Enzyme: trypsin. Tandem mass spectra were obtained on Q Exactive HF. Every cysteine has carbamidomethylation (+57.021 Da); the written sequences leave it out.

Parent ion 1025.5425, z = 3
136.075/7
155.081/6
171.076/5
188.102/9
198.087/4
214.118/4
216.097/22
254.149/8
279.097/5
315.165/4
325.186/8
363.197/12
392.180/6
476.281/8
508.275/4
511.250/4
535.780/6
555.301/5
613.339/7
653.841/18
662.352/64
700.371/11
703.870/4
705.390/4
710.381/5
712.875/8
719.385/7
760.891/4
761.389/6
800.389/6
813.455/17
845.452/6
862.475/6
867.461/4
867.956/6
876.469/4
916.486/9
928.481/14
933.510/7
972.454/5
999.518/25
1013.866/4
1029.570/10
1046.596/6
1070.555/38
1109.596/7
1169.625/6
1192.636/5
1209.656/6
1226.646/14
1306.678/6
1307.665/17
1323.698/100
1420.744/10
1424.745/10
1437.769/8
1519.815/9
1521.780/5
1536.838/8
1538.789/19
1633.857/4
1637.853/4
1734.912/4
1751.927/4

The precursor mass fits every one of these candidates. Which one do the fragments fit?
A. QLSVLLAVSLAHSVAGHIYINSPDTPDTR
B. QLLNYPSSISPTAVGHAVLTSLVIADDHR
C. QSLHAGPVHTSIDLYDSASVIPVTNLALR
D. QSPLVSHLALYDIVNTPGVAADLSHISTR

Option D: QSPLVSHLALYDIVNTPGVAADLSHISTR. Matched ions (b and y): 0 for A, 1 for B, 2 for C and 27 for D.

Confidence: 99%
Labelled peaks:
y3+ 363.197
y4+ 476.281
y5+ 613.339
y6+ 700.371
y7+ 813.455
y8+ 928.481
y9+ 999.518
y10+ 1070.555
y10++ 535.780
y11+ 1169.625
y12+ 1226.646
y13+ 1323.698
y13++ 662.352
y14+ 1424.745
y14++ 712.875
y15+ 1538.789
y16+ 1637.853
b2+ 216.097
b8+ 862.475
b9+ 933.510
b10+ 1046.596
b11+ 1209.656
b13+ 1437.769
b13++ 719.385
b14+ 1536.838
b16+ 1751.927
b16++ 876.469
y14-H2O++ 703.870
y15-H2O++ 760.891
y15-NH3++ 761.389
b2-H2O+ 198.087
b5-NH3+ 508.275
b8-NH3+ 845.452
b9-NH3+ 916.486
b10-NH3+ 1029.570
b11-NH3+ 1192.636
b12-H2O+ 1306.678
b12-NH3+ 1307.665
b12-H2O++ 653.841
b13-NH3+ 1420.744
b13-H2O++ 710.381
b14-NH3+ 1519.815
b15-NH3+ 1633.857
b16-NH3+ 1734.912
b16-H2O++ 867.461
b16-NH3++ 867.956
a2+ 188.102
int(PG) 155.081
int(VN) 214.118
int(PGV) 254.149
int(YD) 279.097
int(VNT) 315.165
int(PGVA) 325.186
int(LYD) 392.180
int(PGVAAD) 511.250
imm Y 136.075